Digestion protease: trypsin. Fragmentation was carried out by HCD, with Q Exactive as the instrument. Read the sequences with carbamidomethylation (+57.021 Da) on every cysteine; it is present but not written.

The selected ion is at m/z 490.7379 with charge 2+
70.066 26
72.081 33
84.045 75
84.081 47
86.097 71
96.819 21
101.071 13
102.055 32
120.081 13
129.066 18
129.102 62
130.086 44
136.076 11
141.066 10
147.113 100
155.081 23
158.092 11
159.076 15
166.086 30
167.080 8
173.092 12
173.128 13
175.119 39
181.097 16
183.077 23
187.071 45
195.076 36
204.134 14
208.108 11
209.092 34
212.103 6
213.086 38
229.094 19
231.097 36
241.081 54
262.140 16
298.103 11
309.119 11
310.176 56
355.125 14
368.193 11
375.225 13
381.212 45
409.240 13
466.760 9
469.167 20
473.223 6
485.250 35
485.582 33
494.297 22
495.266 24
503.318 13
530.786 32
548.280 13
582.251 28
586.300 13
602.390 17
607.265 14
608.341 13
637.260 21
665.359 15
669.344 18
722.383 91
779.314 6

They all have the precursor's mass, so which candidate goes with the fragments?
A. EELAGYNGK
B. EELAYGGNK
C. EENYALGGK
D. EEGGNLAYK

D fits best. Matching b and y ions: 3 for A, 2 for B, 4 for C and 7 for D.

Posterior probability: 99%
Annotation:
147.113 → y1
310.176 → y2
381.212 → y3
494.297 → y4
608.341 → y5
665.359 → y6
722.383 → y7
129.102 → y1-H2O
130.086 → y1-NH3
241.081 → b2-H2O
298.103 → b3-H2O
355.125 → b4-H2O
469.167 → b5-H2O
582.251 → b6-H2O
102.055 → a1
231.097 → a2
229.094 → int(GGN)
84.045 → immonium E-H2O
84.081 → immonium K-NH3
86.097 → immonium L/I
136.076 → immonium Y